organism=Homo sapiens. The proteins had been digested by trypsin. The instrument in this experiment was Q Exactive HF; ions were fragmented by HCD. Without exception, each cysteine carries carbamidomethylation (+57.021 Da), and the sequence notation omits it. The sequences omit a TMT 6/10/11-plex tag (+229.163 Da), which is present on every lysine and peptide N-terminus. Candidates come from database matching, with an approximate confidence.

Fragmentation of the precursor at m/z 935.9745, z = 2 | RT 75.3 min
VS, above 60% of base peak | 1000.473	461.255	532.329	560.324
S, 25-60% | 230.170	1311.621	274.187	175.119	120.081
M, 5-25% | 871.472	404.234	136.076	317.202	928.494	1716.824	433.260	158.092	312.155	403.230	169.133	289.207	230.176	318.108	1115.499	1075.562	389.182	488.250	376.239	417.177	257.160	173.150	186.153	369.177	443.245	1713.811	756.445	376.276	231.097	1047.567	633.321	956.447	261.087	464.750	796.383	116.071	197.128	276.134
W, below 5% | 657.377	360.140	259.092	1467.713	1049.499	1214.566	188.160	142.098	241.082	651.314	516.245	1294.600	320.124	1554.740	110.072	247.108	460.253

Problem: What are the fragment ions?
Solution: {"175.119": "y1 +R", "274.187": "y2 +V", "403.230": "y3 +E", "633.321": "y5 +TE", "796.383": "y6 +Y", "1000.473": "y8 +GF", "1115.499": "y9 +D", "1214.566": "y10 +V", "1311.621": "y11 +P", "1467.713": "y13 +GV", "1554.740": "y14 +S", "317.202": "b1 +S", "404.234": "b2 +S", "461.255": "b3 +G", "560.324": "b4 +V", "657.377": "b5 +P", "756.445": "b6 +V", "871.472": "b7 +D", "928.494": "b8 +G", "1075.562": "b9 +F", "158.092": "y1-NH3", "257.160": "y2-NH3", "1294.600": "y11-NH3", "443.245": "b3-H2O", "289.207": "a1", "376.239": "a2", "433.260": "a3", "532.329": "a4", "1047.567": "a9", "169.133": "internal VP-CO", "197.128": "internal VP", "231.097": "internal TE", "241.082": "internal EE-H2O", "259.092": "internal EE", "312.155": "internal PVD", "320.124": "internal DGF", "360.140": "internal TEE", "369.177": "internal PVDG", "516.245": "internal PVDGF", "120.081": "F immonium", "136.076": "Y immonium", "230.170": "whole tag"}

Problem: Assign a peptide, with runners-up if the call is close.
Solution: SSGVPVDGFYTEEVR (prob. 99%)

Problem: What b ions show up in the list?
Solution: b1, b2, b3, b4, b5, b6, b7, b8 and b9.

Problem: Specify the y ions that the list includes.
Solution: y1, y2, y3, y5, y6, y8, y9, y10, y11, y13 and y14.

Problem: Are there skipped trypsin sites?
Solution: Missed sites: 0.